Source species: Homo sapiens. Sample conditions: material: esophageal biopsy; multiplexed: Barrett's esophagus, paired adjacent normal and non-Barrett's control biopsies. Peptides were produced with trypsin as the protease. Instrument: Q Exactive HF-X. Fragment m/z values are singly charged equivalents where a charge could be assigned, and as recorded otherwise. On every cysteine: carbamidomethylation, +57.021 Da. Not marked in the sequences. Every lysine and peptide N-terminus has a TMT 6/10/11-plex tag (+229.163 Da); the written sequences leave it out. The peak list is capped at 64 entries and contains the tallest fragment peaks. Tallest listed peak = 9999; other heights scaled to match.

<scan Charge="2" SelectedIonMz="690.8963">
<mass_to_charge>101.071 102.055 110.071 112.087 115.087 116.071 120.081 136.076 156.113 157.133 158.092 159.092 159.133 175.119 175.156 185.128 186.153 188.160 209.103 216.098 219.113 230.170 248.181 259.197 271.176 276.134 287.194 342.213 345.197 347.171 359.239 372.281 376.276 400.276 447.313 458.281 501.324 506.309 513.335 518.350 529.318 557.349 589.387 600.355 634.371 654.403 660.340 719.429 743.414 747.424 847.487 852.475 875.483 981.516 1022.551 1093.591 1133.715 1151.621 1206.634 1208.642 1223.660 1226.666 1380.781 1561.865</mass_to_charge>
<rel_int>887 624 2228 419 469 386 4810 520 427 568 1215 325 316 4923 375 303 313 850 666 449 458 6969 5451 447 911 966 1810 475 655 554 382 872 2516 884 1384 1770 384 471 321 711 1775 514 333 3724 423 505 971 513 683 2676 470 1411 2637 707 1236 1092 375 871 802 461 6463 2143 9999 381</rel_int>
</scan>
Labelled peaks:
* 175.119 = y1+
* 359.239 = y3+
* 506.309 = y4+
* 634.371 = y5+
* 852.475 = y7+
* 981.516 = y8+
* 287.194 = b1+
* 400.276 = b2+
* 529.318 = b3+
* 600.355 = b4+
* 747.424 = b5+
* 875.483 = b6+
* 1022.551 = b7+
* 1093.591 = b8+
* 158.092 = y1-NH3+
* 271.176 = y2-NH3+
* 342.213 = y3-NH3+
* 259.197 = a1+
* 372.281 = a2+
* 501.324 = a3+
* 719.429 = a5+
* 847.487 = a6+
* 1380.781 = parent+
* 347.171 = AFQ internal
* 101.071 = Imm-Q
* 102.055 = Imm-E
* 112.087 = Imm-R-NH3
* 120.081 = Imm-F
* 230.170 = intact tag
Peptide matches:
  GLEAFQFALR 0.99
Calculated mass: 1379.7764 Da; Error: +1.2 ppm; Matched intensity: 59%; From protein: Protein mab-21-like 4 (MAB21L4, Q08AI8); Position in protein: 64-73; Neutral mass: 1379.778 Da; Order not fixed by the main ion series: none